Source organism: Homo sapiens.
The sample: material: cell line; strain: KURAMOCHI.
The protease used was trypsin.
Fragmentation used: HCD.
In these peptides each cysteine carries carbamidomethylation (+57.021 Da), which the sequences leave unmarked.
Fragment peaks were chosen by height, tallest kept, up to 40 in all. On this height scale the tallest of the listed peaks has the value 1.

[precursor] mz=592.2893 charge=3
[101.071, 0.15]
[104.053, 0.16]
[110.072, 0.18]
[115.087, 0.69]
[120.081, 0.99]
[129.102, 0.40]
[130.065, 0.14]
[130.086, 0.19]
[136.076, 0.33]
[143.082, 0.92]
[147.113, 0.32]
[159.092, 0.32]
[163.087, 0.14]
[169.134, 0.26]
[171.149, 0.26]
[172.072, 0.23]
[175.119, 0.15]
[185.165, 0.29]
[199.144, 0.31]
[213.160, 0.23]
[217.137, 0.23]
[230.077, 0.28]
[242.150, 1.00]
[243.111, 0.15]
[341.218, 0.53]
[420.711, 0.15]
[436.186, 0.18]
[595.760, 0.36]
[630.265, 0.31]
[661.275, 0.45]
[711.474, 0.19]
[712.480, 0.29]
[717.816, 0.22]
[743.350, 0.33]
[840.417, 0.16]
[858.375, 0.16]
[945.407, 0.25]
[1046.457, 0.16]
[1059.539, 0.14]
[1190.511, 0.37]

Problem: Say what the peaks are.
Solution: 147.113 is y(1) | 436.186 is y(3) | 630.265 is y(5) | 743.350 is y(6) | 858.375 is y(7) | 945.407 is y(8) | 1046.457 is y(9) | 1190.511 is y(11) | 595.760 is y(11) 2+ | 661.275 is y(12) 2+ | 717.816 is y(13) 2+ | 143.082 is b(1) | 242.150 is b(2) | 341.218 is b(3) | 129.102 is y(1)-H2O | 130.086 is y(1)-NH3 | 115.087 is a(1) | 171.149 is int(VV-CO) | 185.165 is int(VL-CO) | 199.144 is int(VV) | 213.160 is int(VL) | 104.053 is imm M | 110.072 is imm H

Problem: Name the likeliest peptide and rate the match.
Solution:
#1 [Carbamyl]-VVVLMGSTSDLGHCEK, 99%

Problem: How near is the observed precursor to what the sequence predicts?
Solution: The m/z calculates to 592.2869, so the error is +4.0 ppm.

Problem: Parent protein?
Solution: Bifunctional phosphoribosylaminoimidazole carboxylase/phosphoribosylaminoimidazole succinocarboxamide synthetase (PAICS, P22234), residues 268 to 283.